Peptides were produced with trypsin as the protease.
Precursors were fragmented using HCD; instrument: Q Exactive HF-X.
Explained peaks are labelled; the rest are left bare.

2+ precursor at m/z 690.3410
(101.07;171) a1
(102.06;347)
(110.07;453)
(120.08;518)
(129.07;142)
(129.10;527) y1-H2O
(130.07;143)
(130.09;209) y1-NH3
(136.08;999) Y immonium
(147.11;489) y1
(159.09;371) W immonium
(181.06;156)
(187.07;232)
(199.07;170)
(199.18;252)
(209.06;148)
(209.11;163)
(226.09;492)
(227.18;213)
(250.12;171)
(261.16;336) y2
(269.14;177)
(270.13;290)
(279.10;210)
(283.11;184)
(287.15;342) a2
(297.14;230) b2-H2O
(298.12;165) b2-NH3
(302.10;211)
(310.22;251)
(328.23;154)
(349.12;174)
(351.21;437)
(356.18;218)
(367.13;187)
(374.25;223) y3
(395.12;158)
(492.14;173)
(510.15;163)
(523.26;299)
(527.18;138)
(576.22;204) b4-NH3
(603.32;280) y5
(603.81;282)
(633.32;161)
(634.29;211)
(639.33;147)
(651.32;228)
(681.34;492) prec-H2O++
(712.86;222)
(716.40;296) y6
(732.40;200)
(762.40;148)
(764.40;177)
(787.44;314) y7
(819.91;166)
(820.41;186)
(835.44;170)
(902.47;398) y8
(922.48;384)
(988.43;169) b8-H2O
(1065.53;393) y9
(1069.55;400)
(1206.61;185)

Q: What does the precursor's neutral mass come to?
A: 1378.667 Da, found by subtracting 1.00728 from the m/z and multiplying the difference by 2.

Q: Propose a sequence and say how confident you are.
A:
  QWYDALNDLNK, probability 0.99
Likely interfering peptide: ENGEDVFAHFSAIQGDGFK [z=3] - 351.21 = y3; 523.26 = y5; 651.32 = y6; 764.40 = y7; 835.44 = y8; 922.48 = y9; 1069.55 = y10; 1206.61 = y11